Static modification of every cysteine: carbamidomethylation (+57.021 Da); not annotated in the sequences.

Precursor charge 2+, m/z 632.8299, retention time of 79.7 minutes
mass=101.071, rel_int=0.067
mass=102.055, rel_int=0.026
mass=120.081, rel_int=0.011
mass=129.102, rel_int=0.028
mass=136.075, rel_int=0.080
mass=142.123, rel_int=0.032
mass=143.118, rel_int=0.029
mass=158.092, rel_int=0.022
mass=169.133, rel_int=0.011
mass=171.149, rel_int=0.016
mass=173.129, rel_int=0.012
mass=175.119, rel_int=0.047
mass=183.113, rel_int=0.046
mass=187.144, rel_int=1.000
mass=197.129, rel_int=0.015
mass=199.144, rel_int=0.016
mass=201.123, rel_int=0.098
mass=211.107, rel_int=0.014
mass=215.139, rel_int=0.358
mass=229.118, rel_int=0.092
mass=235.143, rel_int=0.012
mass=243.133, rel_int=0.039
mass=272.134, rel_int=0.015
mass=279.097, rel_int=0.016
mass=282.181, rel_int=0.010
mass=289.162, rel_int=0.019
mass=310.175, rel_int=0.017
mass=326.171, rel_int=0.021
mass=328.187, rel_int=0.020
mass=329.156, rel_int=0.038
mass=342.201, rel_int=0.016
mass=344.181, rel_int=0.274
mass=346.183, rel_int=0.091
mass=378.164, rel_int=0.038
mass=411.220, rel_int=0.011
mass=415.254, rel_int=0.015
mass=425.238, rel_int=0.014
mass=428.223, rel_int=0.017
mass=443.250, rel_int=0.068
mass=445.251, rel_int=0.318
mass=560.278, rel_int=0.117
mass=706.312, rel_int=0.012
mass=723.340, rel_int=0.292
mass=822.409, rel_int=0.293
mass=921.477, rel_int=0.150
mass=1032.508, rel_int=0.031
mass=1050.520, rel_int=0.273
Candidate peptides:
1. TIEVVYDVGGGR - very high, 99%
Modified residues: none; Chemical formula: C55H89N15O19; Backbone bonds with an ion: 9 of 11; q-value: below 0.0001
Fragment assignments: 102.055: imm. E | 136.075: imm. Y | 158.092: y1-NH3 | 171.149: internal-VV-CO | 175.119: y1 | 187.144: a2 | 197.129: b2-H2O | 199.144: internal-VV | 201.123: internal-EV-CO | 211.107: internal-EV-H2O | 215.139: b2 | 229.118: internal-EV | 243.133: internal-IE | 272.134: y3-NH3 | 279.097: internal-YD | 289.162: y3 | 310.175: internal-EVV-H2O | 326.171: b3-H2O | 328.187: internal-EVV | 329.156: y4-NH3 | 342.201: internal-IEV | 344.181: b3 | 346.183: y4 | 378.164: internal-VYD | 415.254: a4 | 425.238: b4-H2O | 428.223: y5-NH3 | 443.250: b4 | 445.251: y5 | 560.278: y6 | 706.312: y7-NH3 | 723.340: y7 | 822.409: y8 | 921.477: y9 | 1032.508: y10-H2O | 1050.520: y10

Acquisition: The sample was obtained from Glycine max. Proteins were proteolysed with trypsin. MS used: Q Exactive HF.